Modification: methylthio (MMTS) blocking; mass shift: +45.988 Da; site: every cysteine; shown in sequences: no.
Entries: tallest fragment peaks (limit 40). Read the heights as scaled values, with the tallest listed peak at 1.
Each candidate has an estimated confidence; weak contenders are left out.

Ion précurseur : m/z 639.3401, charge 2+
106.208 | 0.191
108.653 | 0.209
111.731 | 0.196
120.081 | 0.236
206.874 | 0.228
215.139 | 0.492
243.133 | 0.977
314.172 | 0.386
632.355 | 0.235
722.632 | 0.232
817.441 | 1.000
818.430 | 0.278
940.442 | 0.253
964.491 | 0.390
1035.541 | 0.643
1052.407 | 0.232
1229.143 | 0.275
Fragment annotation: y6+ (632.36) | y8+ (817.44) | y9+ (964.49) | y10+ (1035.54) | b2+ (243.13) | b3+ (314.17) | a2+ (215.14) | Imm-F (120.08)
Best candidate: LEAFGQGESVLK
P(correct): 90%
Modified residues: none
Theoretical neutral mass: 1276.6663 Da
Precursor error: -0.5 ppm
Explained intensity: 68%
Backbone bonds with an ion: 4 of 11
From protein: Protein misato homolog 1 (MSTO1, Q9BUK6)
Position in protein: 192-203
Stretches of unproven order: L1-E2, G5-Q6, G7-K12

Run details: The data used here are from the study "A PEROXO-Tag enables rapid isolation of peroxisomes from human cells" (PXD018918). The sample derives from Homo sapiens. Sample details: strain: HEK293T; material: whole-cell lysate; extract: none (whole-cell digest); pool: Control-PEROXO and HA-PEROXO cells combined, high pH fractionated. Protein digestion was performed with trypsin. Data were collected on Q Exactive HF-X.